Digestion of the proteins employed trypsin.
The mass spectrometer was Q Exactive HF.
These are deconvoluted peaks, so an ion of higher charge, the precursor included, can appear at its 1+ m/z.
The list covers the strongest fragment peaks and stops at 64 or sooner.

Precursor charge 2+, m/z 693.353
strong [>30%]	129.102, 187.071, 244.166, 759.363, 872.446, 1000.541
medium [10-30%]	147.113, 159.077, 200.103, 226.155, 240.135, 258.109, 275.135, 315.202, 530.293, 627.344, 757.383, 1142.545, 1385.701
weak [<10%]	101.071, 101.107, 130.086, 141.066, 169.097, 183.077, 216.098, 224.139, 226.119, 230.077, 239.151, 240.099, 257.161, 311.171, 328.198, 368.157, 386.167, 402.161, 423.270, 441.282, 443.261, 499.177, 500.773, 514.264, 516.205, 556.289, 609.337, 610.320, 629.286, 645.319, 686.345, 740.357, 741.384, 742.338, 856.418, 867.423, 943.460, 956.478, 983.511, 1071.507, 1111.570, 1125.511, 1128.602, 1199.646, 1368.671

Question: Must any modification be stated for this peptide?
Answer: No, nothing to report.

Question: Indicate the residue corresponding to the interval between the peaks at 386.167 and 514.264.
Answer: gap=128.097; residue=lysine (K); residue mass=128.095

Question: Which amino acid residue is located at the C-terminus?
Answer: K, that is, lysine.

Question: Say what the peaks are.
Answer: 147.113: y1 | 244.166: y2 | 315.202: y3 | 443.261: y4 | 530.293: y5 | 645.319: y6 | 759.363: y7 | 872.446: y8 | 1000.541: y9 | 500.773: y9^2 | 1128.602: y10 | 1199.646: y11 | 187.071: b2 | 258.109: b3 | 386.167: b4 | 514.264: b5 | 627.344: b6 | 741.384: b7 | 856.418: b8 | 1071.507: b10 | 1142.545: b11 | 129.102: y1-H2O | 130.086: y1-NH3 | 226.155: y2-H2O | 742.338: y7-NH3 | 983.511: y9-NH3 | 1111.570: y10-NH3 | 556.289: y10-NH3^2 | 240.099: b3-H2O | 368.157: b4-H2O | 609.337: b6-H2O | 610.320: b6-NH3 | 1125.511: b11-NH3 | 159.077: a2 | 1385.701: parent | 169.097: internal AP | 200.103: internal AQ | 216.098: internal SQ | 230.077: internal ND | 257.161: internal QK | 328.198: internal AQK | 402.161: internal DSQA | 441.282: internal AQKL | 101.071: immonium Q | 101.107: immonium K

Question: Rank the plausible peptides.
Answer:
1) GEAQKLNDSQAPK [firm]

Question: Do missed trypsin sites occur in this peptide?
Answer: Number missed: 1, directly after K5.

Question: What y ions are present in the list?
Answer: y1, y2, y3, y4, y5, y6, y7, y8, y9, y10 and y11.